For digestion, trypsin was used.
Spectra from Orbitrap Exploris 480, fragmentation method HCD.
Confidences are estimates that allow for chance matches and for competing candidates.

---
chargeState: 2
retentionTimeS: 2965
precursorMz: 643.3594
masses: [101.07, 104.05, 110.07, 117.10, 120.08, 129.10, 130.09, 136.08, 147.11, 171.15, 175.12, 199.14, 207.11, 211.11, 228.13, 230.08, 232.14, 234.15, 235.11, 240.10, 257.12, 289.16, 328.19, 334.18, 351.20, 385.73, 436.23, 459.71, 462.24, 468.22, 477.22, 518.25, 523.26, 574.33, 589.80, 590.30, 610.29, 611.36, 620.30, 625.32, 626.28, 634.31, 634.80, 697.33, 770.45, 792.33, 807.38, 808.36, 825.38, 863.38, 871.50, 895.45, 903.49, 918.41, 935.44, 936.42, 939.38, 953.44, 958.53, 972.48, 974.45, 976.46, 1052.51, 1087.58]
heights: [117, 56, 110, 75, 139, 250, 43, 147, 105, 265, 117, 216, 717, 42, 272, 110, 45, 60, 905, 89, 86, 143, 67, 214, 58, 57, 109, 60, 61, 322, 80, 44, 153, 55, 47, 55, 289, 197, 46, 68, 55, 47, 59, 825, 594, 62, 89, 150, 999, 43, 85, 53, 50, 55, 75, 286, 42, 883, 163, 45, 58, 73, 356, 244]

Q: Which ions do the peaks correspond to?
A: y1 = 175.12 | y6 = 574.33 | y8 = 770.45 | y8++ = 385.73 | y9 = 871.50 | y10 = 958.53 | y11 = 1087.58 | b2 = 199.14 | b3 = 328.19 | a2 = 171.15

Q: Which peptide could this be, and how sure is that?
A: VVESTPVATAGVR [0.99]
Probable second peptide in the scan: SFVQQSSSFGGR, 2+, precursor 643.81. Ions: y2 = 232.14 | b2 = 235.11 | b3 = 334.18 | y4 = 436.23 | b4 = 462.24 | y5 = 523.26 | b5 = 590.30 | y6 = 610.29 | y7 = 697.33 | y8 = 825.38 | y9 = 953.44 | y10 = 1052.51